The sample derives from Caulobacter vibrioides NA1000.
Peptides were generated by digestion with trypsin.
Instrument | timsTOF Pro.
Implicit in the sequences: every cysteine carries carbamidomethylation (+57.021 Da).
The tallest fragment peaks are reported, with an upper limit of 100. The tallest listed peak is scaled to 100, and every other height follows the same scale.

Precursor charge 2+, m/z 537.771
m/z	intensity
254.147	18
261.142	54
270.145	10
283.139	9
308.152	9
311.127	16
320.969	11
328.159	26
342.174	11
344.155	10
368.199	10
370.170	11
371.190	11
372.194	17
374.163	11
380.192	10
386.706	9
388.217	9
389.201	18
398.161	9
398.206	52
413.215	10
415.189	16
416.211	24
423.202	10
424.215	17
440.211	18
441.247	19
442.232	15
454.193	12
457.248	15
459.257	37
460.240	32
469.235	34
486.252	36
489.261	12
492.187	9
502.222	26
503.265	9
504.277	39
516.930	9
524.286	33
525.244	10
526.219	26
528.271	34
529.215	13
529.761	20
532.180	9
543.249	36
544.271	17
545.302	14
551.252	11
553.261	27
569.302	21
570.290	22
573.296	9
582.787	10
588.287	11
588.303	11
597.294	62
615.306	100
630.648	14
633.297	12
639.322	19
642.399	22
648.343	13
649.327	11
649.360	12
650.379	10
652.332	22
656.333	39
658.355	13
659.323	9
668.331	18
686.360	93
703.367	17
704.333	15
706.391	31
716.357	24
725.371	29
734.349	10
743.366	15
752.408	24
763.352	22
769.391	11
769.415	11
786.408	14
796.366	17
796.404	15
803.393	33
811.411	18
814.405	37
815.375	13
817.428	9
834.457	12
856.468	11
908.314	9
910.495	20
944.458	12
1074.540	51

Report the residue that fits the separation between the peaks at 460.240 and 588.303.
The peaks are 128.063 apart, matching glutamine (Q) with residue mass 128.059.

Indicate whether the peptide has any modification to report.
No, nothing to report.

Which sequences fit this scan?
ASLSGAQAQLE
Confidence: high

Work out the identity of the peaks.
b3-H2O at 254.147, y2 at 261.142, internal QAQ at 328.159, internal SGAQ at 344.155, y3-H2O at 371.190, a5 at 388.217, y3 at 389.201, b5-H2O at 398.206, b5 at 416.211, internal QAQL at 441.247, y4-H2O at 442.232, y4 at 460.240, b6-H2O at 469.235, y5-H2O at 570.290, y5 at 588.303, b7-H2O at 597.294, b7 at 615.306, a8 at 658.355, y6 at 659.323, b8-H2O at 668.331, b8 at 686.360, y7 at 716.357, a9 at 786.408, b9-H2O at 796.404, y8 at 803.393, b9 at 814.405, precursor at 1074.540

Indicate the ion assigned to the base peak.
m/z 615.306: b7, the first 7 residues (ASLSGAQ), charge 1+.

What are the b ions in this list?
b5, b7, b8 and b9.